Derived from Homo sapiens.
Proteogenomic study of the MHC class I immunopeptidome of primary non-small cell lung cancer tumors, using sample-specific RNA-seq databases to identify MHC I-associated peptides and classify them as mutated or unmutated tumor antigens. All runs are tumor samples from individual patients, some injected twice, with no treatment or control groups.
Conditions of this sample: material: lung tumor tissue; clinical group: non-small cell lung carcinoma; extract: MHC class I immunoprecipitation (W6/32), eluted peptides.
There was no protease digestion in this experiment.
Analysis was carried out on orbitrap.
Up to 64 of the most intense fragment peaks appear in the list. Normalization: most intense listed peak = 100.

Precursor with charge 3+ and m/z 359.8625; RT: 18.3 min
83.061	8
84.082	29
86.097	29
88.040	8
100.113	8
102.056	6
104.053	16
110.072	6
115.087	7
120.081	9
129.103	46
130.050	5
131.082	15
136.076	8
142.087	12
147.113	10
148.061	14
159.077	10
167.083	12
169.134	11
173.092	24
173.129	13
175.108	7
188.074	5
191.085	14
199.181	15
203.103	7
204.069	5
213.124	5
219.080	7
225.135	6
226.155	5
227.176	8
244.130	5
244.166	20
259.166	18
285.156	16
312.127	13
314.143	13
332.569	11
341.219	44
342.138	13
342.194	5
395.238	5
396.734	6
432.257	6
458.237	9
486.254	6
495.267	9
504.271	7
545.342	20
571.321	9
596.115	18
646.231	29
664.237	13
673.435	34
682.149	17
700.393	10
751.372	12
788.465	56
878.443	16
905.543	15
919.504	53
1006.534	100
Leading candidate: ASMDKLREK
Confidence: 99%
Elemental formula: C44H80N14O15S; Intensity explained: 44%; Bond coverage: 7 of 8; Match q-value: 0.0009; From protein: Myocardial zonula adherens protein (MYZAP, P0CAP1); Measured neutral mass: 1076.566 Da; Order taken from the database: R7-E8
Assigned peaks:
83.061	8 "unknown"
84.082	29 "Imm-K-NH3"
86.097	29 "Imm-L/I"
88.040	8 "Imm-D"
100.113	8 "unknown"
102.056	6 "Imm-E"
104.053	16 "Imm-M"
110.072	6 "unknown"
115.087	7 "unknown"
120.081	9 "unknown"
129.103	46 "y1-H2O"
130.050	5 "unknown"
131.082	15 "a2"
136.076	8 "unknown"
142.087	12 "unknown"
147.113	10 "y1"
148.061	14 "unknown"
159.077	10 "b2"
167.083	12 "unknown"
169.134	11 "unknown"
173.092	24 "unknown"
173.129	13 "unknown"
175.108	7 "unknown"
188.074	5 "unknown"
191.085	14 "unknown"
199.181	15 "unknown"
203.103	7 "unknown"
204.069	5 "unknown"
213.124	5 "unknown"
219.080	7 "unknown"
225.135	6 "unknown"
226.155	5 "unknown"
227.176	8 "unknown"
244.130	5 "unknown"
244.166	20 "unknown"
259.166	18 "unknown"
285.156	16 "unknown"
312.127	13 "unknown"
314.143	13 "unknown"
332.569	11 "unknown"
341.219	44 "unknown"
342.138	13 "unknown"
342.194	5 "unknown"
395.238	5 "unknown"
396.734	6 "unknown"
432.257	6 "y3"
458.237	9 "unknown"
486.254	6 "unknown"
495.267	9 "unknown"
504.271	7 "unknown"
545.342	20 "y4"
571.321	9 "unknown"
596.115	18 "unknown"
646.231	29 "unknown"
664.237	13 "unknown"
673.435	34 "y5"
682.149	17 "unknown"
700.393	10 "unknown"
751.372	12 "unknown"
788.465	56 "y6"
878.443	16 "unknown"
905.543	15 "unknown"
919.504	53 "y7"
1006.534	100 "y8"